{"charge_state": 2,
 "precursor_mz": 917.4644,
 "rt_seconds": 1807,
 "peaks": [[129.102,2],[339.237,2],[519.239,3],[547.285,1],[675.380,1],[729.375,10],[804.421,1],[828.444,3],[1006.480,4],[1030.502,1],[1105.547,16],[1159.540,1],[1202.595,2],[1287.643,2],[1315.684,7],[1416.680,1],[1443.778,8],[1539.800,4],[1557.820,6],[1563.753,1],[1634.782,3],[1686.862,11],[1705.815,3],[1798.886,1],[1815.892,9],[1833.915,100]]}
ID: KAAFEKESDVPLKNEE
Confidence: confident, 99%
Formula: C80H128N20O29; Calculated monoisotopic mass: 1832.9156 Da; Precursor mass error: -0.7 ppm; Share of listed intensity explained: 94%; Protein: Myeloid-derived growth factor (MYDGF, P62248); Residues: 126-141; Organism: Bos taurus
Labelled peaks: 1833.915 is precursor; 1105.547 is b10; 1686.862 is b15; 729.375 is y6; 1443.778 is b13; 1315.684 is b12; 1557.820 is b14; 1006.480 is b9; 1539.800 is b14-H2O; 519.239 is y4; 828.444 is y7; 1634.782 is y14; 1705.815 is y15; 339.237 is int(PLK); 1202.595 is b11; 1287.643 is y11; 1416.680 is y12; 547.285 is b5; 1159.540 is y10; 675.380 is b6; 1030.502 is y9; 1563.753 is y13; 804.421 is b7

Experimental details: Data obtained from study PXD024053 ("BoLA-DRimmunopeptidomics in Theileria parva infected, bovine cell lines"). The analysed material came from Bos taurus. Digestion: none; peptides measured without protease treatment.